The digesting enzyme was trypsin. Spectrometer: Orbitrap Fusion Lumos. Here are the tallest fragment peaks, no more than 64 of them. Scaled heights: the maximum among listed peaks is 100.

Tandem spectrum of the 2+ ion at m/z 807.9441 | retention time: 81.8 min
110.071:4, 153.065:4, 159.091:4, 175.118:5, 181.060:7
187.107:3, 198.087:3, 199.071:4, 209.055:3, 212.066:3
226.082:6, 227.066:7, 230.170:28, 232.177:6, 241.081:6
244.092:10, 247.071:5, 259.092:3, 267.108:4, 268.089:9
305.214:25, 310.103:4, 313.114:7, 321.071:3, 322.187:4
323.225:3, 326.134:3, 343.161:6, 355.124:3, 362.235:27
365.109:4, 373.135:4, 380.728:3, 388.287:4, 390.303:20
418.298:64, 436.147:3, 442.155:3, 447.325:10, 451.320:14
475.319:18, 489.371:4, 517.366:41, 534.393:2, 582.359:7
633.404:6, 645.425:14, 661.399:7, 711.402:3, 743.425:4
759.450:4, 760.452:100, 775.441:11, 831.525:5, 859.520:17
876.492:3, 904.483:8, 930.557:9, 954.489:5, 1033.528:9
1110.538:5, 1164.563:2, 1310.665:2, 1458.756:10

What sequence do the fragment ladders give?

Precursor (2+) at m/z 807.9441: neutral mass 1613.874 Da.

y ladder (C-terminus first), start = water + proton (19.018):
y1 451.320: +432.302 = K(+304.21)
y2 582.359: +131.039 = M
y3 711.402: +129.043 = E
y5 954.489: +243.087 = perhaps D + Q, or E + N, or G + W (order unknown)
From the final y ion to the whole peptide (MH+): 660.39 = residues left unassigned

b series, reading in from the N-terminus, initial value a proton (1.007):
b1 362.235: +361.228 = G with the terminal +304.21
b2 475.319: +113.084 = L/I
b3 661.399: +186.080 = W
b4 775.441: +114.042 = N
b5 904.483: +129.042 = E
b6 1033.528: +129.045 = E
b7 1164.563: +131.035 = M
End of the b ladder to MH+ - H2O: 432.31 = K(+304.21)

Sequence matched: (tmtpro)-GLWNEEMK(tmtpro) (theoretical mass 1613.873 Da). Note that the steps do not separate L from I.

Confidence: 0.99
Assigned peaks: 159.091: W immonium; 305.214: tag ion; 355.124: internal-NEE-H2O; 362.235: b(1)+; 373.135: internal-NEE; 447.325: a(2)+; 451.320: y(1)+; 475.319: b(2)+; 582.359: y(2)+; 633.404: a(3)+; 661.399: b(3)+; 711.402: y(3)+; 775.441: b(4)+; 876.492: a(5)+; 904.483: b(5)+; 954.489: y(5)+; 1033.528: b(6)+; 1164.563: b(7)+